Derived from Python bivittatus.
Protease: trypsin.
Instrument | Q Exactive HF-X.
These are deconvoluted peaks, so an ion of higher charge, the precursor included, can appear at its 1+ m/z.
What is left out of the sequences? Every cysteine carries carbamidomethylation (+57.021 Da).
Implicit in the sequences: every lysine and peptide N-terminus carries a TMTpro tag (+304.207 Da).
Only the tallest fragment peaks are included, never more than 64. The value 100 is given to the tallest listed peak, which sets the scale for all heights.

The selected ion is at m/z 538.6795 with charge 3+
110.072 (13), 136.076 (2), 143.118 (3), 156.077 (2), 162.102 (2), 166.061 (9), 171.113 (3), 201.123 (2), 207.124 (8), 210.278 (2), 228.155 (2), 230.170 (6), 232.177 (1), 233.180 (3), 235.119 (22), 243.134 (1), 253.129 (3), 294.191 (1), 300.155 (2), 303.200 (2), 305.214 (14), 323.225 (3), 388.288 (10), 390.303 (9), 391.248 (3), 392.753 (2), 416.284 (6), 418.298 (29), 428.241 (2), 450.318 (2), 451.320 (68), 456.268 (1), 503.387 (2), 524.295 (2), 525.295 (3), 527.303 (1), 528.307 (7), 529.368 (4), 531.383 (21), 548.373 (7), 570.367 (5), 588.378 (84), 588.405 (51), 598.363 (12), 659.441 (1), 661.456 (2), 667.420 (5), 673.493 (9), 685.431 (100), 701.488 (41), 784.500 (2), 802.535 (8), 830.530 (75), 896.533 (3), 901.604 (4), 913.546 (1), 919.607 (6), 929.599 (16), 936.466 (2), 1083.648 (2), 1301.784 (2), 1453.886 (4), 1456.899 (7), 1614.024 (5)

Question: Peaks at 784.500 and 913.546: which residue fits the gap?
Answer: Between the peaks lies a gap of 129.046, matching glutamate (E), for which the residue mass is 129.043.

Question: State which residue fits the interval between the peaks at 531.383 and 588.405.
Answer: Spacing 57.022 -> glycine (G), residue mass 57.021.

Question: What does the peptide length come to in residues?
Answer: Number of residues: 9.

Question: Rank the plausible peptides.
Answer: LIGIEVPHK (confident, 99%)

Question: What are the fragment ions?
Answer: 110.072 [H immonium], 143.118 [IG-CO internal], 171.113 [IG internal], 207.124 [PH-CO internal], 235.119 [PH internal], 243.134 [IE internal], 300.155 [GIE internal], 305.214 [tag ion], 390.303 [a1], 392.753 [y4++], 418.298 [b1], 451.320 [y1], 503.387 [a2], 531.383 [b2], 570.367 [y2-H2O], 588.378 [y2], 588.405 [b3], 667.420 [y3-H2O], 673.493 [a4], 685.431 [y3], 701.488 [b4], 784.500 [y4], 802.535 [a5], 830.530 [b5], 901.604 [a6], 913.546 [y5], 929.599 [b6], 1083.648 [y7], 1614.024 [p]